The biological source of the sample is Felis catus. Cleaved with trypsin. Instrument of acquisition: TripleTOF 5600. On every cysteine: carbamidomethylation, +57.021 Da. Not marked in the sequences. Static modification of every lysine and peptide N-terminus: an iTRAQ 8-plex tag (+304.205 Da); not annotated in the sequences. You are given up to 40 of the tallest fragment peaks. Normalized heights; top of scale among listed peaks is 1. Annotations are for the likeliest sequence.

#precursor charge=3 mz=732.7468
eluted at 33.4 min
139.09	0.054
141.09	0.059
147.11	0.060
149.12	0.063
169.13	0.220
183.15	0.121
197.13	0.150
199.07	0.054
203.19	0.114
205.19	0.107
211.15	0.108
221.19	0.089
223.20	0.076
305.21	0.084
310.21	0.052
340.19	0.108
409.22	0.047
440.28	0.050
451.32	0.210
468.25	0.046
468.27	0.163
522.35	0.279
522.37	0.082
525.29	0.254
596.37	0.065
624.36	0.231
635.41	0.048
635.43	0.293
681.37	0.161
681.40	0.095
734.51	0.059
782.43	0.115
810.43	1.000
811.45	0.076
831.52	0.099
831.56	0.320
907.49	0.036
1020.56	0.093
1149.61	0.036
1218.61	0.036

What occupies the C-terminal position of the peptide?
K = lysine.

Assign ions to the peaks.
- 451.32: y1
- 522.35: y2
- 635.43: y3
- 734.51: y4
- 831.56: y5
- 468.27: b1
- 525.29: b2
- 624.36: b3
- 681.40: b4
- 810.43: b5
- 907.49: b6
- 1020.56: b7
- 1149.61: b8
- 1218.61: b9-H2O
- 440.28: a1
- 596.37: a3
- 782.43: a5
- 169.13: int(PV-CO)
- 183.15: int(PL-CO)
- 197.13: int(PV)
- 211.15: int(PL)
- 340.19: int(EPL)

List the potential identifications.
YGVGEPLESEPVIAK
Confidence: very strong, 99%
Lower-ranked matches: none